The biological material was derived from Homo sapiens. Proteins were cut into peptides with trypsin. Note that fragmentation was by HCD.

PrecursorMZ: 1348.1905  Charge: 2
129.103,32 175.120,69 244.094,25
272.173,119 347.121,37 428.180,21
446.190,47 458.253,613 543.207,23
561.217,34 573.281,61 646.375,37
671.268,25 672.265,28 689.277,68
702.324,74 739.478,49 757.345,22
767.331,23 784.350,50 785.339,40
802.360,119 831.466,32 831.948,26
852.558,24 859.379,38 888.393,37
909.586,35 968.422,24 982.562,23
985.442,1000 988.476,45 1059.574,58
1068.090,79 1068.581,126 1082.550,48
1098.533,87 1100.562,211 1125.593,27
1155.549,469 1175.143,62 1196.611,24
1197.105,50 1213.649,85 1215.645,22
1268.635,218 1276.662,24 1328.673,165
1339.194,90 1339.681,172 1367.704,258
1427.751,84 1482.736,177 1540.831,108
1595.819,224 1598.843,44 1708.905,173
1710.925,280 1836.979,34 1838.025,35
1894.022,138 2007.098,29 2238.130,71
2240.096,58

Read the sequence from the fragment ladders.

The uncharged mass of the precursor at m/z 1348.1905 (2+) is 2694.366 Da.

Take water plus a proton (19.018) as the start and read the y series from the C-terminus:
y1 175.120: +156.102 = R
y2 272.173: +97.053 = P
y3 458.253: +186.080 = W
y4 573.281: +115.028 = D
y5 702.324: +129.043 = E
y 888.393: +186.069 = perhaps W, or A + D, or E + G (order unknown)
y 985.442: +97.049 = P
y 1098.533: +113.091 = L/I
y 1155.549: +57.016 = G
y 1268.635: +113.086 = L/I
y 1367.704: +99.069 = V
y 1482.736: +115.032 = D
y 1595.819: +113.083 = L/I
y 1708.905: +113.086 = L/I
y 1894.022: +185.117 = perhaps G + K (order unknown)
y 2007.098: +113.076 = L/I
MH+ exceeds the last y ion by 688.28, corresponding to residues left unassigned

Start at 1.007 (a proton) and follow the b series from the N-terminus:
b 347.121: +346.114 = perhaps C(+57.02) + W (order unknown)
b 446.190: +99.069 = V
b 561.217: +115.027 = D
b 689.277: +128.060 = Q
b 802.360: +113.083 = L/I
b 859.379: +57.019 = G
b 1100.562: +241.183 = perhaps K + L/I (order unknown)
b 1213.649: +113.087 = L/I
b 1328.673: +115.024 = D
b 1427.751: +99.078 = V
b 1540.831: +113.080 = L/I
b 1710.925: +170.094 = perhaps A + V, or G + L/I (order unknown)
b 2238.130: +527.205 = residues left unassigned
Last b ion to whole peptide (MH+, less water): 439.23 = residues left unassigned

From b 859.379, y 1708.905 and the neutral mass: 128.10 = K

So far the sequence reads (346.114 Da)VDQLGKLLDVLGLP(186.069 Da)EDWPR, with masses in place of the unread parts. Mass does not tell L from I, so L stands for either.

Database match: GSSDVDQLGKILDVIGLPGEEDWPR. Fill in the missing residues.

GSSD weighs 346.112, for the gap of 346.114.
GE weighs 186.064, for the gap of 186.069.
Calculated mass 2694.350 Da; observed 2694.366 Da.

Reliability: almost certain
Assignments:
175.120  y1 +R
272.173  y2 +P
458.253  y3 +W
573.281  y4 +D
702.324  y5 +E
888.393  y7 +GE
985.442  y8 +P
1098.533  y9 +L
1155.549  y10 +G
1268.635  y11 +I
1367.704  y12 +V
1482.736  y13 +D
1595.819  y14 +L
1708.905  y15 +I
1836.979  y16 +K
1894.022  y17 +G
2007.098  y18 +L
1068.090  y19²⁺ +Q
1125.593  y20²⁺ +D
1175.143  y21²⁺ +V
347.121  b4
446.190  b5 +V
561.217  b6 +D
689.277  b7 +Q
802.360  b8 +L
859.379  b9 +G
1100.562  b11 +KI
1213.649  b12 +L
1328.673  b13 +D
1427.751  b14 +V
1540.831  b15 +I
1710.925  b17 +GL
2238.130  b22
968.422  y8-NH3
1059.574  y19-NH3²⁺
428.180  b5-H2O
543.207  b6-H2O
671.268  b7-H2O
784.350  b8-H2O
785.339  b8-NH3
1082.550  b11-H2O
1196.611  b12-NH3
1339.194  precursor-H2O²⁺
1339.681  precursor-NH3²⁺
244.094  internal DQ